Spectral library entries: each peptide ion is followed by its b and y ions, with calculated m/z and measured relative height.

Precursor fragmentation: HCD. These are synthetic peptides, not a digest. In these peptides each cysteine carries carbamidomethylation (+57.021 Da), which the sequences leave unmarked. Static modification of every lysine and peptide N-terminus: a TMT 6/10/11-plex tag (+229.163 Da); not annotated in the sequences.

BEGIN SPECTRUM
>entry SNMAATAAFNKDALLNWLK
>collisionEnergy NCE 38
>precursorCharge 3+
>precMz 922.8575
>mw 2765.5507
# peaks
• 317.202  245 [b1]
• 376.276  1000 [y1]
• 431.245  347 [b2]
• 489.360  449 [y2]
• 562.286  347 [b3]
• 633.323  449 [b4]
• 675.439  326 [y3]
• 704.360  388 [b5]
• 779.990  122 [y9^2]
• 783.429  184 [b11^2]
• 789.482  428 [y4]
• 805.408  286 [b6]
• 837.011  82 [y10^2]
• 840.943  898 [b12^2]
• 876.445  673 [b7]
• 902.566  326 [y5]
• 910.545  122 [y11^2]
• 933.003  408 [b14^2]
• 946.064  61 [y12^2]
• 947.482  245 [b8]
• 981.582  102 [y13^2]
• 989.545  204 [b15^2]
• 1015.650  122 [y6]
• 1032.106  82 [y14^2]
• 1046.567  326 [b16^2]
• 1067.625  102 [y15^2]
• 1086.687  286 [y7]
• 1094.550  102 [b9]
• 1103.143  61 [y16^2]
• 1139.606  102 [b17^2]
• 1168.664  41 [y17^2]
• 1196.148  41 [b18^2]
• 1201.714  122 [y8]
• 1208.593  41 [b10]
• 1225.685  41 [y18^2]
END SPECTRUM

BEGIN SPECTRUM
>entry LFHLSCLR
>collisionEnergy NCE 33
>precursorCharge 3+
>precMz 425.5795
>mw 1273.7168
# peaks
• 175.119  140 [y1]
• 288.203  50 [y2]
• 314.194  340 [b3^2]
• 324.679  10 [y5^2]
• 343.254  330 [b1]
• 370.736  40 [b4^2]
• 393.208  60 [y6^2]
• 414.252  50 [b5^2]
• 448.234  150 [y3]
• 466.742  20 [y7^2]
• 490.323  1000 [b2]
• 494.268  20 [b6^2]
• 535.266  870 [y4]
• 627.382  280 [b3]
• 648.350  470 [y5]
• 785.409  20 [y6]
END SPECTRUM

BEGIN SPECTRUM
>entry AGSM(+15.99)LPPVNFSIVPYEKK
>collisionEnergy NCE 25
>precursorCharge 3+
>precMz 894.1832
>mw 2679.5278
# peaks
• 561.850  500 [y5^2]
• 705.380  500 [b5]
• 988.585  250 [y13^2]
• 1122.692  1000 [y5]
END SPECTRUM